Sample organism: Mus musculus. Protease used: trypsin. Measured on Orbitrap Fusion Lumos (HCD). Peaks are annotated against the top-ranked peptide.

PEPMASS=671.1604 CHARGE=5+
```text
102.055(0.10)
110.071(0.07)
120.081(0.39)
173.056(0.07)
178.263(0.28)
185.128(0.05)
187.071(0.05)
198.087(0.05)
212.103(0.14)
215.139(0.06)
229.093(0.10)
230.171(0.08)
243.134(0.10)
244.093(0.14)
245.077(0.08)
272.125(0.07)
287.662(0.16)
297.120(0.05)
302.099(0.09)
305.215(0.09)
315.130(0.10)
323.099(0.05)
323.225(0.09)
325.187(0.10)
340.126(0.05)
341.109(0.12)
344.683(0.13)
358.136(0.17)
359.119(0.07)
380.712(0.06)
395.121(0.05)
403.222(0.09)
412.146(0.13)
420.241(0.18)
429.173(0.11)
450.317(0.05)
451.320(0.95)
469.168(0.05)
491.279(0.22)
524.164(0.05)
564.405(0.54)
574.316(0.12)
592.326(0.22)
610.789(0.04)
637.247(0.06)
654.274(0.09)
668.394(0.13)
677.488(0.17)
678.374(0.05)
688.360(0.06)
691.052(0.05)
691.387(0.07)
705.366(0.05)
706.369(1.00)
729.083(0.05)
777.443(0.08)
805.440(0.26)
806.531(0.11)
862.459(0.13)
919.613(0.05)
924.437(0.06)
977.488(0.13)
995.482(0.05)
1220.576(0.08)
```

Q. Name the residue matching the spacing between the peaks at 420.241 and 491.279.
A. Observed 71.038, residue mass 71.037, matched to alanine (A).

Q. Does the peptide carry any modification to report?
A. Yes (a TMTpro tag on the N-terminus and a TMTpro tag on K26).

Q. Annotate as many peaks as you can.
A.
y1 +K[TMTpro] 451.320
y2 +L 564.405
y3 +L 677.488
y4 +E 806.531
y5 +L 919.613
b1 +[TMTpro]-D 420.241
b2 +A 491.279
b3 +T 592.326
b4 +N 706.369
b5 +V 805.440
b6 +G 862.459
b7 +D 977.488
b10 +EGG 1220.576
b3-H2O 574.316
b4-H2O 688.360
a4 678.374
a5 777.443
internal GD 173.056
internal AL 185.128
internal EG 187.071
internal PN 212.103
internal LE-CO 215.139
internal NN 229.093
internal LE 243.134
internal EN 244.093
internal DE 245.077
internal VGD 272.125
internal NEA-H2O 297.120
internal GDE 302.099
internal NEA 315.130
internal PNI 325.187
internal ENN-H2O 340.126
internal ENN 358.136
internal GDEG 359.119
internal NNEA 429.173
imm. E 102.055
imm. F 120.081
cleaved tag 305.215

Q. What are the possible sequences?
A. [TMTpro]-DATNVGDEGGFAPNILENNEALELLK[TMTpro] (99%)